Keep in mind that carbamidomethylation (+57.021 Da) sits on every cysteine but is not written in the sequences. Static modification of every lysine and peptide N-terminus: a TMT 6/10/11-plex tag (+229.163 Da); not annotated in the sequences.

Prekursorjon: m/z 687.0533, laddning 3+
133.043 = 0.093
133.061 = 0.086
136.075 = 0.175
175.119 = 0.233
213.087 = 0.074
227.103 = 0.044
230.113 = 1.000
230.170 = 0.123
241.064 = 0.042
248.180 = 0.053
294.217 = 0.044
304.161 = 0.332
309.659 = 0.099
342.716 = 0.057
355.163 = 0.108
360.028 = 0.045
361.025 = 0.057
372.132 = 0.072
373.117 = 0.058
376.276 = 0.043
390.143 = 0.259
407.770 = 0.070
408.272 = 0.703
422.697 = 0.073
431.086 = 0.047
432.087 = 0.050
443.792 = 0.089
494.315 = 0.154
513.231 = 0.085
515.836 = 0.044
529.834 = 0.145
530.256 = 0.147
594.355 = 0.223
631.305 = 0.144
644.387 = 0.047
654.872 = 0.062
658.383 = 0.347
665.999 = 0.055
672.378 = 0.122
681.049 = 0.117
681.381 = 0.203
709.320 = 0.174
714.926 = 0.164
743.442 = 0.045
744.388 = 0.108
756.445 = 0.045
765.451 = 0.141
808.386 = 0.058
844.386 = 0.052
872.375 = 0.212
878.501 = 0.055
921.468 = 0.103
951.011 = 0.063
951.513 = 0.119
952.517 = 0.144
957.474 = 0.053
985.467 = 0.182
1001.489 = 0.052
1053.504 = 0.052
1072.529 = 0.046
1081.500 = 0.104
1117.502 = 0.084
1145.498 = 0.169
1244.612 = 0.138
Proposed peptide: KLDATAEQLTPEER
Confidence in the match: 0.99
Other contenders: -
PTMs: only the fixed ones
Elemental formula: C83[13C]8H153N21[15N]2O30
Mass error: +0.9 ppm
Share of listed intensity explained: 46%
Backbone bonds with an ion: 11 of 13
Observed mass: 2058.138 Da
Order taken from the database: L2-D3, P11-E12
Peak identities:
133.043 = 0.093 unknown
133.061 = 0.086 unknown
136.075 = 0.175 unknown
175.119 = 0.233 y1
213.087 = 0.074 unknown
227.103 = 0.044 internal-PE
230.113 = 1.000 unknown
230.170 = 0.123 intact tag
241.064 = 0.042 unknown
248.180 = 0.053 unknown
294.217 = 0.044 b1++
304.161 = 0.332 y2
309.659 = 0.099 unknown
342.716 = 0.057 unknown
355.163 = 0.108 unknown
360.028 = 0.045 unknown
361.025 = 0.057 unknown
372.132 = 0.072 unknown
373.117 = 0.058 unknown
376.276 = 0.043 unknown
390.143 = 0.259 unknown
407.770 = 0.070 unknown
408.272 = 0.703 b3++
422.697 = 0.073 unknown
431.086 = 0.047 unknown
432.087 = 0.050 unknown
443.792 = 0.089 b4++
494.315 = 0.154 b5++
513.231 = 0.085 y4-NH3
515.836 = 0.044 unknown
529.834 = 0.145 b6++
530.256 = 0.147 y4
594.355 = 0.223 b7++
631.305 = 0.144 y5
644.387 = 0.047 unknown
654.872 = 0.062 unknown
658.383 = 0.347 b8++
665.999 = 0.055 unknown
672.378 = 0.122 unknown
681.049 = 0.117 precursor-H2O+++
681.381 = 0.203 precursor-NH3+++
709.320 = 0.174 unknown
714.926 = 0.164 b9++
743.442 = 0.045 unknown
744.388 = 0.108 y6
756.445 = 0.045 b10-H2O++
765.451 = 0.141 b10++
808.386 = 0.058 unknown
844.386 = 0.052 unknown
872.375 = 0.212 unknown
878.501 = 0.055 b12++
921.468 = 0.103 unknown
951.011 = 0.063 unknown
951.513 = 0.119 unknown
952.517 = 0.144 unknown
957.474 = 0.053 unknown
985.467 = 0.182 unknown
1001.489 = 0.052 y8
1053.504 = 0.052 unknown
1072.529 = 0.046 y9
1081.500 = 0.104 unknown
1117.502 = 0.084 unknown
1145.498 = 0.169 unknown
1244.612 = 0.138 y11

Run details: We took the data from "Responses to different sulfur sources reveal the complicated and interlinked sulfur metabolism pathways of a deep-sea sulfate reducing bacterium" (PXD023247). Taxonomy: Oceanidesulfovibrio marinus. The sample: run type: fraction series; strain: CS1; material: cells. Digestion of the proteins employed trypsin. Spectra were acquired by HCD fragmentation; the instrument was Q Exactive Plus.